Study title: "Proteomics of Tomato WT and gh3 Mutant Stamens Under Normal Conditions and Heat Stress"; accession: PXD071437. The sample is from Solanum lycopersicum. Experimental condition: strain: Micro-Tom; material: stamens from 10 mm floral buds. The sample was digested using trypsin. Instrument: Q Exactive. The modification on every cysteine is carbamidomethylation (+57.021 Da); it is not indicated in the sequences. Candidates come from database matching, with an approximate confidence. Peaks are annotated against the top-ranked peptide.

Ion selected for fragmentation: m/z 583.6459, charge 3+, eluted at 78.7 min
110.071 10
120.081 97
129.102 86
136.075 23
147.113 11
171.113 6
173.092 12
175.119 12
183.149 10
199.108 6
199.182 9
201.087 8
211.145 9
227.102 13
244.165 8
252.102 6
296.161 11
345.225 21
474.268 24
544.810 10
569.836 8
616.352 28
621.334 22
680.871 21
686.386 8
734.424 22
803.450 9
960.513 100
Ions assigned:
- 175.12: y1
- 345.23: y3
- 474.27: y4
- 621.33: y5
- 734.42: y6
- 960.51: y8
- 544.81: y9^2
- 201.09: b2
- 296.16: b3-18
- 173.09: a2
- 171.11: internal GL
- 199.11: internal PE-28
- 227.10: internal PE
- 120.08: imm. F
Possible identities:
1. EALM(+15.99)SLKPELFEGLR - 99%
Monoisotopic mass: 1747.9179 Da; Share of listed intensity explained: 59%; Bond coverage: 8 of 14; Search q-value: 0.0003; Source protein: Mitochondrial import receptor subunit TOM40-1-like (A0A3Q7HJ26); Location: 45-59; Taxon: Solanum lycopersicum